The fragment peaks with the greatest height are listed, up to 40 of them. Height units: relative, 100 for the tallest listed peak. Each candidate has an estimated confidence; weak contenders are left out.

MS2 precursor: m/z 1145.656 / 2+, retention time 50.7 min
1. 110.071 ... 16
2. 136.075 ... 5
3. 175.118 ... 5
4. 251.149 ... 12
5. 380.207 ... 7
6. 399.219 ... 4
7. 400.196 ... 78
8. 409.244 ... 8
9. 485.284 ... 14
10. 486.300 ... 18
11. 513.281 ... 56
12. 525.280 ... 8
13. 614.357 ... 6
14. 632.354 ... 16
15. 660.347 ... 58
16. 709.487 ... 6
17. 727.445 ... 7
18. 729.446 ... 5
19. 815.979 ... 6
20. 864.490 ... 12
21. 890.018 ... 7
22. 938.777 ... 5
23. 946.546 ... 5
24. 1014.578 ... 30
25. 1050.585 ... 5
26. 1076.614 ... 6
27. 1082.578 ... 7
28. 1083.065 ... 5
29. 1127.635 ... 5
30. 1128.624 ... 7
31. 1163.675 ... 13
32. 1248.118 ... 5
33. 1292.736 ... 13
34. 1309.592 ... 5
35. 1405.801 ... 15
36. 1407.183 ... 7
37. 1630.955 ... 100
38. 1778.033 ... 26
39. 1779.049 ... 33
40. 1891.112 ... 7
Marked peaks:
y1 175.118
y4 486.300
y5 614.357
y6 727.445
y7 864.490
y9 1050.585
y10 1163.675
y11 1292.736
y12 1405.801
y14 1630.955
y14^2 815.979
y15 1778.033
y16 1891.112
y17^2 1014.578
b3 400.196
b4 513.281
b5 660.347
b9 1127.635
y8-NH3 946.546
a4 485.284
a5 632.354
int HL 251.149
immonium H 110.071
immonium Y 136.075
y15 13C 1779.049
Rank 1: YVHLFPKLELSVHLQPITR [secure, 99%]
Elemental formula: C109H172N28O26
Calculated monoisotopic mass: 2289.2998 Da
Order not shown by the fragments: Y1-V2, P6-K7, S11-V12, P16-T18

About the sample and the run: The sample is from Homo sapiens. Protein cleavage by trypsin. Peptides were fragmented with HCD.